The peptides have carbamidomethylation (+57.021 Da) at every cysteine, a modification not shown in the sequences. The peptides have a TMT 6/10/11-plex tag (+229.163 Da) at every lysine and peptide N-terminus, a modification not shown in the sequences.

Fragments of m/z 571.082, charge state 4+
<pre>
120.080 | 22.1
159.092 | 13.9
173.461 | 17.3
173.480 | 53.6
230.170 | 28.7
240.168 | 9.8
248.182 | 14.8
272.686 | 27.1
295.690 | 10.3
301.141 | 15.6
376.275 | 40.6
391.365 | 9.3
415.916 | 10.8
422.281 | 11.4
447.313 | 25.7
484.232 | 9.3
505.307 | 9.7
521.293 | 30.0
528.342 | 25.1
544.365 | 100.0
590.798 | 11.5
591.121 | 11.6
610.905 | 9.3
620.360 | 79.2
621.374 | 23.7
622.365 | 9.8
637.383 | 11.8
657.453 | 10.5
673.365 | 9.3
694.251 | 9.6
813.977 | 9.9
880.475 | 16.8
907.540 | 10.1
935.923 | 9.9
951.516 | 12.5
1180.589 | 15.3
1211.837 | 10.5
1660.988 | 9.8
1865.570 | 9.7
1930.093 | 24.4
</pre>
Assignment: SGFVPYAGDGFALLLPAK, firm
Elemental formula: C104[13C]8H171N21[15N]2O27
Share of listed intensity explained: 52%
From protein: Oxygen-evolving enhancer protein 2, chloroplastic (PSBP, P11471)
Residues: 73-90
Protein's organism: Chlamydomonas reinhardtii
Neutral mass: 2280.299 Da
Stretches of unproven order: S1-F3, P5-Y6, D9-G10, F11-L14
Peak labels:
immonium F 120.080
whole tag 230.170
y_3^2 272.686
y_1 376.275
y_2 447.313
b_3 521.293
y_3 544.365
b_4 620.360
y_10^2 637.383
y_4 657.453
b_6 880.475
b_7 951.516
b_10 1180.589

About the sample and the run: The sample was prepared from Chlamydomonas reinhardtii. The sample: material: extracellular vesicles from culture medium. Enzymatic digestion was performed using trypsin. Instrument: Orbitrap Fusion, HCD.